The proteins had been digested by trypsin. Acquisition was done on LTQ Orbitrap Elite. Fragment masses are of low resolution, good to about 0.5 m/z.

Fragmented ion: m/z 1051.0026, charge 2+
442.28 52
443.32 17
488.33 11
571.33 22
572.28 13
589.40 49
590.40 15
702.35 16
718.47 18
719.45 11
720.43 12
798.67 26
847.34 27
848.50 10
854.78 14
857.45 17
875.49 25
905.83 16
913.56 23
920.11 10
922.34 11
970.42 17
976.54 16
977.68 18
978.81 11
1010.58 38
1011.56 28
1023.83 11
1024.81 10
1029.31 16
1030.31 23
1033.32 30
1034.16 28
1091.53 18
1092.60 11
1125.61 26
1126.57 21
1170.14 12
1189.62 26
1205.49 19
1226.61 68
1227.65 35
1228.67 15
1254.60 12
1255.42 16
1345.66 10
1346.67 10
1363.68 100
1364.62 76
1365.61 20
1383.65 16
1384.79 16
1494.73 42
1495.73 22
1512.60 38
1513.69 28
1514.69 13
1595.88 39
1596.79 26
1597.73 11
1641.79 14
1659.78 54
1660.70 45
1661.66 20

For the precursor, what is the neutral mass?
With 1.00728 as the proton mass, (m/z − 1.00728) × 2 = 2099.991 Da.

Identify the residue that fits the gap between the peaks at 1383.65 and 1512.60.
gap=128.95; residue=glutamate (E); residue mass=129.04

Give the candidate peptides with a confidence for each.
GSFTLTMHTDYEEFPVVK
Reliability: 0.99

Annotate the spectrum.
442.28 -> y(4), 443.32 -> y(4) isotope, 488.33 -> b(5)-H2O, 571.33 -> y(5)-H2O, 589.40 -> y(5), 590.40 -> y(5) isotope, 718.47 -> y(6), 719.45 -> y(6) isotope, 720.43 -> b(7)-H2O, 798.67 -> y(13)++, 847.34 -> y(7) or a(8), 857.45 -> b(8)-H2O, 875.49 -> b(8), 976.54 -> b(9), 1010.58 -> y(8), 1011.56 -> y(8) isotope, 1091.53 -> b(10), 1092.60 -> b(10) isotope, 1125.61 -> y(9), 1126.57 -> y(9) isotope, 1226.61 -> y(10), 1227.65 -> y(10) isotope, 1254.60 -> b(11), 1345.66 -> y(11)-H2O, 1346.67 -> y(11)-NH3, 1363.68 -> y(11), 1364.62 -> y(11) isotope, 1383.65 -> b(12), 1384.79 -> b(12) isotope, 1494.73 -> y(12), 1495.73 -> y(12) isotope, 1512.60 -> b(13), 1513.69 -> b(13) isotope, 1595.88 -> y(13), 1596.79 -> y(13) isotope, 1641.79 -> b(14)-H2O, 1659.78 -> b(14), 1660.70 -> b(14) isotope